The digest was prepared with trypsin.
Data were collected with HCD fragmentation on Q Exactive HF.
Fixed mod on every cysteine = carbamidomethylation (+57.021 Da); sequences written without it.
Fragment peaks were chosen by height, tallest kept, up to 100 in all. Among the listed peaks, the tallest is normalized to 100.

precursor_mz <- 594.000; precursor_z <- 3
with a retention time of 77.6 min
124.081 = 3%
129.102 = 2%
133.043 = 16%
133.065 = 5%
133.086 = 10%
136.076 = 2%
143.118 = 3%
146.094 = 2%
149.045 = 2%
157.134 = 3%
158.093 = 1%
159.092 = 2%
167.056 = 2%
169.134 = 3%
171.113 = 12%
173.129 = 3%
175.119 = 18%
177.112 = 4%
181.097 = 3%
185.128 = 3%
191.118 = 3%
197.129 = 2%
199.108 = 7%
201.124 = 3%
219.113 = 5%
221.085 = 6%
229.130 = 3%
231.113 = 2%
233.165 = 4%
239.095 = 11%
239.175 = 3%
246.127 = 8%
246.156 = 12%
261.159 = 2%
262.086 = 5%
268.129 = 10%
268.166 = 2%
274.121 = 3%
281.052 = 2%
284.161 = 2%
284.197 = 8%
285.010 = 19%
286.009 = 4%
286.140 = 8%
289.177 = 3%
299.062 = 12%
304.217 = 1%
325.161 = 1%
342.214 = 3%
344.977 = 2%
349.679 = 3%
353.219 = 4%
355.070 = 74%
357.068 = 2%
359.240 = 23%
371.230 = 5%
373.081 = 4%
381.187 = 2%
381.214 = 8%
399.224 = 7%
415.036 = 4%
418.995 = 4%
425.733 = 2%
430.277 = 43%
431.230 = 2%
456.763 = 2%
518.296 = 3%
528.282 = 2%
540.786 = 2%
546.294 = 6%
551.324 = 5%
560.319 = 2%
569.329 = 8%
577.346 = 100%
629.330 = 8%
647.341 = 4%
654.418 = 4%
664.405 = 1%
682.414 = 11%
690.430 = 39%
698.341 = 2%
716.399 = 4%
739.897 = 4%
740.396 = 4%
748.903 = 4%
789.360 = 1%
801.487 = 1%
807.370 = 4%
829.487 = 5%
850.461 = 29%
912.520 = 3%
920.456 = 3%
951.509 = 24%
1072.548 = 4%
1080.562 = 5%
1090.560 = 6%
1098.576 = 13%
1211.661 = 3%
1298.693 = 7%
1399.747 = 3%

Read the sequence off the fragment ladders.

In neutral form, the 3+ precursor at m/z 594.000 has a mass of 1778.978 Da.

Reading from the C-terminal end, the y series starts at water plus a proton (19.018):
y1 175.119: +156.101 = R
y2 246.156: +71.037 = A
y3 359.240: +113.084 = L/I
y4 430.277: +71.037 = A
y5 577.346: +147.069 = F
y6 690.430: +113.084 = L/I
y7 850.461: +160.031 = C(+57.02)
y8 951.509: +101.048 = T
y9 1098.576: +147.067 = F
y10 1211.661: +113.085 = L/I
y11 1298.693: +87.032 = S
y12 1399.747: +101.054 = T
The gap from the last y ion to the whole peptide (MH+) is 380.24, which corresponds to a gap of unknown composition

b series from the N-terminal end, starting value H+ (1.007):
b2 171.113: +170.106 = a gap that could be A + V, or G + L/I
b3 284.197: +113.084 = L/I
b? 569.329: +285.132 = a gap that could be E + R, or V + W
b? 682.414: +113.085 = L/I
b? 829.487: +147.073 = F
b? 1090.560: +261.073 = a gap that could be C(+57.02) + T, or M(+15.99) + N

Between the cleavages of b 284.197 and y 1399.747, by the precursor mass: 97.05 = P

Result: [170.106]LPTSLFTCLFALAR, incomplete where a mass is shown. Read L as L or I.

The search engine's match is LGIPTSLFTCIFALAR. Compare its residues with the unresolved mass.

170.106 Da is LG, whose residues add up to 170.106.
Whole peptide: calculated 1778.975 Da, measured 1778.978.

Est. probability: 0.99
Peak identities: 133.043 [imm(C(cam))], 143.118 [a2], 157.134 [internal AL-28], 158.093 [y1-17], 171.113 [b2], 173.129 [internal SL-28], 175.119 [y1], 181.097 [internal PT-18], 185.128 [internal AL], 191.118 [internal FA-28], 199.108 [internal PT], 201.124 [internal SL], 219.113 [internal FA], 229.130 [y2-17], 233.165 [internal LF-28], 246.127 [internal CI-28], 246.156 [y2], 261.159 [internal LF], 262.086 [internal TC], 268.129 [internal PTS-18], 268.166 [internal GIP], 274.121 [internal CI], 284.197 [b3], 286.140 [internal PTS], 289.177 [y5^2+], 342.214 [y3-17], 359.240 [y3], 399.224 [internal IPTS], 425.733 [y7^2+], 430.277 [y4], 540.786 [y9-18^2+], 546.294 [internal PTSLF], 551.324 [b6-18], 560.319 [y5-17], 569.329 [b6], 577.346 [y5], 647.341 [internal PTSLFT], 654.418 [a7], 664.405 [b7-18], 682.414 [b7], 690.430 [y6], 739.897 [y13-18^2+], 740.396 [y13-18^2+ isotope], 748.903 [y13^2+], 801.487 [a8], 829.487 [b8], 850.461 [y7], 912.520 [b9-18], 951.509 [y8], 1072.548 [b10-18], 1080.562 [y9-18], 1090.560 [b10], 1098.576 [y9], 1211.661 [y10], 1298.693 [y11], 1399.747 [y12]